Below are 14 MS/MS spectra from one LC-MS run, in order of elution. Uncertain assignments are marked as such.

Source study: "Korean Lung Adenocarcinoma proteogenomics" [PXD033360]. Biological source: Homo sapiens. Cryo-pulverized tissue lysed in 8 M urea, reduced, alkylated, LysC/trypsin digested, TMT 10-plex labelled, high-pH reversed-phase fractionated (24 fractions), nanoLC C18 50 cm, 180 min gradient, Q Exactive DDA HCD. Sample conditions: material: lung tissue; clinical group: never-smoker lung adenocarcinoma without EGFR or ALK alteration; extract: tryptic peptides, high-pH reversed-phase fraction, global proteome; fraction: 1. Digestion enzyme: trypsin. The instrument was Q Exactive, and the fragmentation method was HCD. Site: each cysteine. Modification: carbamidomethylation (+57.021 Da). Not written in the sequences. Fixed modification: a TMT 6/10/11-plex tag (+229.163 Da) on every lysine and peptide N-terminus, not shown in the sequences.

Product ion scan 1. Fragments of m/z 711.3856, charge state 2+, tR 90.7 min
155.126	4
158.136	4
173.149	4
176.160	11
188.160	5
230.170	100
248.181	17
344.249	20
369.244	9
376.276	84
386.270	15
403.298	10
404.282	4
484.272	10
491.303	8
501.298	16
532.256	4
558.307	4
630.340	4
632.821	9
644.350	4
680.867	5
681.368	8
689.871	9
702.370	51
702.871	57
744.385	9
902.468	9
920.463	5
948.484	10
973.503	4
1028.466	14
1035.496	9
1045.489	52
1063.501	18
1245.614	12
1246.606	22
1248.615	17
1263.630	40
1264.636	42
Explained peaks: 230.17 -> whole tag; 376.28 -> y1; 386.27 -> b1; 484.27 -> b2-NH3; 491.30 -> y2; 501.30 -> b2; 630.34 -> b3; 702.37 -> precursor-NH3^2; 702.87 -> precursor-NH3^2 iso1; 744.39 -> b4; 920.46 -> y5; 1028.47 -> b6-NH3; 1035.50 -> y6; 1045.49 -> b6
Proposed sequence: RDENWDK isolated at M+1 (secure)
Calculated monoisotopic mass: 1419.7512 Da

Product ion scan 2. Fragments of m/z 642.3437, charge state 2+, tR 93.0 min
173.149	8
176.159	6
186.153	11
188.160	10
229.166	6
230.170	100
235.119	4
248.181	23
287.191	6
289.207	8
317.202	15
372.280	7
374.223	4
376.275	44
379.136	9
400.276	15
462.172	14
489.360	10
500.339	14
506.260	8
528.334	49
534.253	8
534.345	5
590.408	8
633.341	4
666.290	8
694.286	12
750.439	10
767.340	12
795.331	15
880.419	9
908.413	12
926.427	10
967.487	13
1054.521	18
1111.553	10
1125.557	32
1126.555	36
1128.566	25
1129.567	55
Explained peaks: 230.17 -> whole tag; 289.21 -> a1; 317.20 -> b1; 374.22 -> b2; 376.28 -> y1; 489.36 -> y2; 506.26 -> a3; 534.25 -> b3; 590.41 -> y3; 633.34 -> precursor-H2O^2; 666.29 -> a4; 694.29 -> b4; 750.44 -> y4; 767.34 -> a5; 795.33 -> b5; 880.42 -> a6; 908.41 -> b6; 967.49 -> y6
Proposed sequence: SGCCTLK (secure)
Calculated monoisotopic mass: 1282.6779 Da

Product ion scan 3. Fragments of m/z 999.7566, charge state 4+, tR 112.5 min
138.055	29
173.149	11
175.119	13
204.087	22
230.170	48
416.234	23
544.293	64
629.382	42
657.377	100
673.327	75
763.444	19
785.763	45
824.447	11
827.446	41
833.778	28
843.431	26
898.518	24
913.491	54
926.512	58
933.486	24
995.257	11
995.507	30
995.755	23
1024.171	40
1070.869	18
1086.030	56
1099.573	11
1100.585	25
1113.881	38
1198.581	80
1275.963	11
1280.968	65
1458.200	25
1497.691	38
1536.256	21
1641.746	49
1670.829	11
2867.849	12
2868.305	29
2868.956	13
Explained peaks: 175.12 -> y1; 230.17 -> whole tag; 416.23 -> b2; 544.29 -> b4; 629.38 -> a5; 657.38 -> b5; 673.33 -> y7; 785.76 -> b18^3; 827.45 -> b7; 833.78 -> b20^3; 843.43 -> y9; 898.52 -> a8; 913.49 -> b15^2; 926.51 -> b8; 933.49 -> b23^3; 995.26 -> precursor-H2O^4; 995.51 -> precursor-NH3^4; 995.76 -> precursor-NH3^4 iso1; 1024.17 -> y28^3; 1070.87 -> b28^3; 1086.03 -> y21^2; 1113.88 -> y31^3; 1198.58 -> y13; 1497.69 -> y16; 1641.75 -> y18
Proposed sequence: GEAGIP[Oxidation]GVP[Oxidation]GAKGEDGKDGSP[Oxidation]GEP[Oxidation]GANGLP[Oxidation]GAAGER (uncertain)

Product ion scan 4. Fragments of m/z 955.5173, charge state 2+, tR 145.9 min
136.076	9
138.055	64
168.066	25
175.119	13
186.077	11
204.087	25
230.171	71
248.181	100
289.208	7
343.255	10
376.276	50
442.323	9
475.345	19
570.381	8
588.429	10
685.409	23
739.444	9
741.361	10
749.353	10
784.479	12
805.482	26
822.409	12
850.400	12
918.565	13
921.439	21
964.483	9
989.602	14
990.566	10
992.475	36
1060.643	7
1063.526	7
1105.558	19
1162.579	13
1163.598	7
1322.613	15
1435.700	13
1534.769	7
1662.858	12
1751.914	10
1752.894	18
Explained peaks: 230.17 -> whole tag; 289.21 -> a1; 376.28 -> y1; 475.35 -> y2; 588.43 -> y3; 749.35 -> b5; 805.48 -> y5; 822.41 -> a6; 850.40 -> b6; 918.57 -> y6; 921.44 -> b7; 964.48 -> a8; 989.60 -> y7; 992.48 -> b8; 1060.64 -> y8; 1105.56 -> b9; 1162.58 -> b10; 1322.61 -> b11; 1435.70 -> b12; 1534.77 -> b13
Proposed sequence: ST[Formyl]SESTAALGCLVK (outside chance); alternatively S[Formyl]TSESTAALGCLVK (outside chance); alternatively STS[Formyl]ESTAALGCLVK (outside chance); alternatively STSES[Formyl]TAALGCLVK (outside chance)
The doubt is over which residue is modified.

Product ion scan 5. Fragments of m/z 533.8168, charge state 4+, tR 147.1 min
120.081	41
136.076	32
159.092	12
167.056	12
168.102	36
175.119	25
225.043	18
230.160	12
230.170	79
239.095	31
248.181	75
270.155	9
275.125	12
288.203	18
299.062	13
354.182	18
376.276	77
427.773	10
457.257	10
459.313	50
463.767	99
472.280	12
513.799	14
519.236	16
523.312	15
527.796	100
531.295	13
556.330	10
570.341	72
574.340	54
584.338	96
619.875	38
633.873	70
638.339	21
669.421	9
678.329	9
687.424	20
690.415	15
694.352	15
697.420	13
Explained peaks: 230.17 -> whole tag; 376.28 -> y1; 459.31 -> y2-CH4SO; 463.77 -> b7^2; 523.31 -> y2; 527.80 -> b8^2; 574.34 -> y3-CH4SO; 584.34 -> b9^2; 633.87 -> b10^2; 638.34 -> y3; 687.42 -> y4-CH4SO; 690.42 -> b11^2; 697.42 -> b5-NH3
Proposed sequence: GTGRIPDQLVILDM[Oxidation]K isolated at M+2 (secure)
Calculated monoisotopic mass: 2129.2284 Da

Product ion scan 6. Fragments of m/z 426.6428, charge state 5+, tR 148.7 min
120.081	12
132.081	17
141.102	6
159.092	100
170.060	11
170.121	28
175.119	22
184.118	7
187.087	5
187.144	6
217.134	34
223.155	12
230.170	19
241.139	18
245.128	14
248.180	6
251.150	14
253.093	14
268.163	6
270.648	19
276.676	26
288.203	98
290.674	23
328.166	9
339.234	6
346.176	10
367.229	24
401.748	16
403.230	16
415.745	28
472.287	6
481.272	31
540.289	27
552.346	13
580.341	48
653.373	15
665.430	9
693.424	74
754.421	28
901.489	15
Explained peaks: 120.08 -> Imm-F; 159.09 -> Imm-W; 175.12 -> y1; 184.12 -> b1^2; 217.13 -> int(PF-CO); 223.16 -> int(LH-CO); 230.17 -> whole tag; 241.14 -> b2^2; 245.13 -> int(PF); 251.15 -> int(LH); 253.09 -> int(HD); 270.65 -> y4^2; 288.20 -> y2; 290.67 -> b3^2; 328.17 -> int(PFT-H2O); 339.23 -> a1; 346.18 -> int(PFT); 367.23 -> b1; 403.23 -> y3; 415.75 -> b5^2; 472.29 -> b6^2; 481.27 -> b2; 540.29 -> y4; 552.35 -> a3; 580.34 -> b3; 653.37 -> y5; 665.43 -> a4; 693.42 -> b4; 754.42 -> y6; 901.49 -> y7
Proposed sequence: HNVLHLWPFTIHDLR isolated at M+2 (secure)
Calculated monoisotopic mass: 2126.1741 Da

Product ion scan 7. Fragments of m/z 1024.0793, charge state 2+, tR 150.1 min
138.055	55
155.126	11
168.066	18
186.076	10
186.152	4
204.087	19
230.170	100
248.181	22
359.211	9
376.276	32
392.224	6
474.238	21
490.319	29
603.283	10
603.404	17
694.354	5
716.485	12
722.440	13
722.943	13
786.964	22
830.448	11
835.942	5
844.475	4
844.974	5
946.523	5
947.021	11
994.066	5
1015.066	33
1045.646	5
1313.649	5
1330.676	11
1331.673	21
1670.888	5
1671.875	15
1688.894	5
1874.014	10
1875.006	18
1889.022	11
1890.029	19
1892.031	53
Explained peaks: 230.17 -> whole tag; 359.21 -> b1; 376.28 -> y1; 474.24 -> b2; 490.32 -> y2; 603.28 -> b3; 603.40 -> y3; 716.49 -> y4; 722.44 -> y10^2; 722.94 -> y10^2 iso1; 786.96 -> y11^2; 835.94 -> b12^2; 844.48 -> y12^2; 844.97 -> y12^2 iso1; 1015.07 -> precursor-NH3^2; 1045.65 -> y7; 1313.65 -> b9-NH3; 1330.68 -> b9; 1331.67 -> b9 iso1; 1670.89 -> b12
Proposed sequence: EDELRESIEIINK isolated at M+1 (secure)
Calculated monoisotopic mass: 2045.1410 Da

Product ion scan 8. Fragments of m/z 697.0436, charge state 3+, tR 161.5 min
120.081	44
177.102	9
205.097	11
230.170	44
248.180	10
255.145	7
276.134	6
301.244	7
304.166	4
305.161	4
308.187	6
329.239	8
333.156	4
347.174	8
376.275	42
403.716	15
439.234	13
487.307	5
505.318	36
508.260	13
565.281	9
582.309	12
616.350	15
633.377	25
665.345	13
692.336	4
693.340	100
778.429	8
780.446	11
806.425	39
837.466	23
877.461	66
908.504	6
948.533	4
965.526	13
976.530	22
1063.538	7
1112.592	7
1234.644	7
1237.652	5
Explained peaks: 120.08 -> Imm-F; 177.10 -> int(FG-CO); 205.10 -> int(FG); 230.17 -> whole tag; 276.13 -> int(FQ); 304.17 -> int(VFG); 308.19 -> y3-H2O^2; 333.16 -> int(GFQ); 376.28 -> y1; 487.31 -> y2-H2O; 505.32 -> y2; 508.26 -> b2; 565.28 -> b3; 616.35 -> y3-NH3; 633.38 -> y3; 665.35 -> a4; 693.34 -> b4; 778.43 -> a5; 780.45 -> y4; 806.43 -> b5; 837.47 -> y5; 877.46 -> b6; 908.50 -> y6; 948.53 -> a7; 965.53 -> y7; 976.53 -> b7; 1112.59 -> y8
Proposed sequence: YDGQIAVFGAGFQEK isolated at M+1 (secure)
Calculated monoisotopic mass: 2087.1093 Da

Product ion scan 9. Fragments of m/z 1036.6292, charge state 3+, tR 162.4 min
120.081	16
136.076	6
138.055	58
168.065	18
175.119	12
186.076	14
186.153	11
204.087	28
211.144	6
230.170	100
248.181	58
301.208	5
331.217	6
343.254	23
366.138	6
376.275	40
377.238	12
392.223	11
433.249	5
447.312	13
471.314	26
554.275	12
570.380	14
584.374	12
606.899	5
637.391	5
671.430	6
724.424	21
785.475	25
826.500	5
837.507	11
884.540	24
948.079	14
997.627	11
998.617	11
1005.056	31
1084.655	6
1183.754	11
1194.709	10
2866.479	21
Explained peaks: 230.17 -> whole tag; 343.25 -> b1; 376.28 -> y1; 447.31 -> y2; 471.31 -> b2; 570.38 -> b3; 584.37 -> y3; 671.43 -> b4; 785.48 -> b5; 826.50 -> y5; 884.54 -> b6; 997.63 -> b7; 1084.66 -> b8; 1183.75 -> y6; 1194.71 -> b9-H2O
Proposed sequence: LQVTNVLSQPLTQATVKLEHAK isolated at M+2 (probable)
Calculated monoisotopic mass: 3104.8530 Da

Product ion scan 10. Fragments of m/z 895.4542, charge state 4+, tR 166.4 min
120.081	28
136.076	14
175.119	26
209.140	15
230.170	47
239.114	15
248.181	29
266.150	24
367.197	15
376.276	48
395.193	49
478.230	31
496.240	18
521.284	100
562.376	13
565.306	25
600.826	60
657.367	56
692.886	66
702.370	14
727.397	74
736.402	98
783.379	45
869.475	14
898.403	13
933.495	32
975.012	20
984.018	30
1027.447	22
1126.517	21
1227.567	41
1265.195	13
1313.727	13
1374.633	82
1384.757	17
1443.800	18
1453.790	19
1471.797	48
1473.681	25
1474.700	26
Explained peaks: 120.08 -> Imm-F; 175.12 -> y1; 230.17 -> whole tag; 239.11 -> int(TH); 266.15 -> int(PPA); 395.19 -> int(PPAE); 496.24 -> int(PPAET); 521.28 -> y4; 565.31 -> b8^2; 600.83 -> b9^2; 657.37 -> b10^2; 692.89 -> b11^2; 727.40 -> b12-H2O^2; 736.40 -> b12^2; 783.38 -> y6; 869.48 -> b6-H2O; 898.40 -> y7; 933.50 -> b16^2; 975.01 -> b17-H2O^2; 984.02 -> b17^2; 1027.45 -> y8; 1126.52 -> y9; 1227.57 -> y10; 1313.73 -> b10; 1374.63 -> y11; 1384.76 -> b11; 1443.80 -> a12; 1453.79 -> b12-H2O; 1471.80 -> b12
Proposed sequence: DAVRSELEAIASPPAETHVFTVEDFDAFQR isolated at M+2 (secure)
Calculated monoisotopic mass: 3575.7735 Da

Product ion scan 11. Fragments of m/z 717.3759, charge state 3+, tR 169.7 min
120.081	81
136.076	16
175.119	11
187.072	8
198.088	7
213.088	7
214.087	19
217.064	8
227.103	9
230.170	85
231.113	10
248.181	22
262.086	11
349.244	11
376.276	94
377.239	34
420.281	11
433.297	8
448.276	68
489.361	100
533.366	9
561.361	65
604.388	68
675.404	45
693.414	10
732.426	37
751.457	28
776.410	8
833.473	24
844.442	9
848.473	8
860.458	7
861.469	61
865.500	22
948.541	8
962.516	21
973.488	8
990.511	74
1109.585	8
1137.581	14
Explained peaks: 120.08 -> Imm-F; 187.07 -> int(GE); 230.17 -> whole tag; 262.09 -> int(M[Oxidation]N); 349.24 -> a1; 376.28 -> y1; 377.24 -> b1; 420.28 -> a2; 448.28 -> b2; 489.36 -> y2; 533.37 -> a3; 561.36 -> b3; 604.39 -> y3; 675.40 -> b4; 732.43 -> b5; 751.46 -> y4; 833.47 -> a6; 844.44 -> b6-NH3; 848.47 -> y5-NH3; 861.47 -> b6; 865.50 -> y5; 948.54 -> y6-CH4SO; 962.52 -> a7; 973.49 -> b7-NH3; 990.51 -> b7; 1109.59 -> a8; 1137.58 -> b8
Proposed sequence: FALNGEEFM[Oxidation]NFDLK isolated at M+1 (secure)
Calculated monoisotopic mass: 2148.0967 Da

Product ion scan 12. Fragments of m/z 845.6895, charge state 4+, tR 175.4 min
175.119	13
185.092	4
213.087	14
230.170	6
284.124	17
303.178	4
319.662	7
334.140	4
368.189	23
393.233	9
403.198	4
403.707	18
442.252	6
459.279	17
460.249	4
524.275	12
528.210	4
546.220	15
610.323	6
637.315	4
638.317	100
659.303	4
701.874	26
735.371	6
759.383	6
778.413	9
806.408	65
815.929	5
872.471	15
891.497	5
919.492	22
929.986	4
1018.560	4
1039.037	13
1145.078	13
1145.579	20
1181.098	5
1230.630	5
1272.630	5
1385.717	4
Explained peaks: 175.12 -> y1; 185.09 -> int(PD-CO); 213.09 -> int(PD); 230.17 -> whole tag; 284.12 -> int(APD); 334.14 -> int(DAF); 393.23 -> b1; 442.25 -> y3-NH3; 459.28 -> y3; 524.28 -> b2; 546.22 -> int(PDAFD); 610.32 -> a3; 638.32 -> b3; 659.30 -> int(PDAFDI); 701.87 -> y13^2; 735.37 -> b4; 759.38 -> y14^2; 778.41 -> a5; 806.41 -> b5; 815.93 -> y15^2; 872.47 -> y16^2; 891.50 -> a6; 919.49 -> b6; 929.99 -> y17^2; 1018.56 -> b7; 1039.04 -> y19^2; 1145.08 -> y21^2; 1145.58 -> y21^2 iso1; 1272.63 -> y12-NH3; 1385.72 -> y13-NH3
Proposed sequence: YMNPAIVAPDAFDIIDLSAGGQLTTDQRR isolated at M+2 (secure)
Calculated monoisotopic mass: 3376.7288 Da

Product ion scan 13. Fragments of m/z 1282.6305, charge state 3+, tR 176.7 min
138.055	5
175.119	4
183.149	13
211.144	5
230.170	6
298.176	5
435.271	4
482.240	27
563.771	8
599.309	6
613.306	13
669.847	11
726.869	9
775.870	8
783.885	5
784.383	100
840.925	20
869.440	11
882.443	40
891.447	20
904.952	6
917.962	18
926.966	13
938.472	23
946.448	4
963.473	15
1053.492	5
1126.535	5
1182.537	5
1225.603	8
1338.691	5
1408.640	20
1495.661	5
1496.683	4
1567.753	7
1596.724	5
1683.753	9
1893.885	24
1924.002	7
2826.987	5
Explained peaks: 175.12 -> y1; 183.15 -> int(PI-CO); 211.14 -> int(PI); 230.17 -> whole tag; 298.18 -> int(PIS); 435.27 -> y3; 482.24 -> b6^2; 563.77 -> b7^2; 613.31 -> b8^2; 669.85 -> b9^2; 726.87 -> b10^2; 775.87 -> b11-NH3^2; 784.38 -> b11^2; 840.93 -> b12^2; 882.44 -> b13-H2O^2; 891.45 -> b13^2; 917.96 -> b14-H2O^2; 926.97 -> b14^2; 938.47 -> y7; 946.45 -> b6-NH3; 963.47 -> b6; 1053.49 -> y8; 1126.54 -> b7; 1182.54 -> y9; 1225.60 -> b8; 1338.69 -> b9; 1408.64 -> y11; 1495.66 -> y12; 1567.75 -> b11; 1596.72 -> y13; 1683.75 -> y14; 1893.89 -> y16
Proposed sequence: EGREFDYVINDLTAVPISTSPEEDSTWEFLR isolated at M+1 (secure)
Calculated monoisotopic mass: 3843.8682 Da

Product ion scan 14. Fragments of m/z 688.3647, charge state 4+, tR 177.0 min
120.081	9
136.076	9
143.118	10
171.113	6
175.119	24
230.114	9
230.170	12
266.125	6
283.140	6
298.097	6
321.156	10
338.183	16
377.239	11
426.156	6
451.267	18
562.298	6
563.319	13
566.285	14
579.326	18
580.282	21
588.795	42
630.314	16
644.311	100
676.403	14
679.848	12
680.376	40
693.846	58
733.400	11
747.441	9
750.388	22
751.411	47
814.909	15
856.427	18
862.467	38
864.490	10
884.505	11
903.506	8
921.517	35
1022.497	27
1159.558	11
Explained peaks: 120.08 -> Imm-F; 136.08 -> Imm-Y; 143.12 -> int(GL-CO); 171.11 -> int(GL); 175.12 -> y1; 230.11 -> int(TQ); 230.17 -> whole tag; 266.13 -> int(HQ); 298.10 -> int(CH); 321.16 -> y2-NH3; 338.18 -> y2; 377.24 -> b1; 426.16 -> int(CHQ); 451.27 -> y3; 562.30 -> y4-NH3; 563.32 -> b2; 579.33 -> y4; 580.28 -> b7^2; 644.31 -> b8^2; 676.40 -> b3; 680.38 -> y5; 693.85 -> b9^2; 733.40 -> y6-H2O; 747.44 -> b4; 750.39 -> b10^2; 751.41 -> y6; 814.91 -> b11^2; 856.43 -> b12-H2O^2; 862.47 -> b5; 864.49 -> y7; 903.51 -> y8-H2O; 921.52 -> y8; 1022.50 -> b6; 1159.56 -> b7
Proposed sequence: FWLADCHQVLETVGLATQLYR isolated at M+1 (secure)
Calculated monoisotopic mass: 2748.4260 Da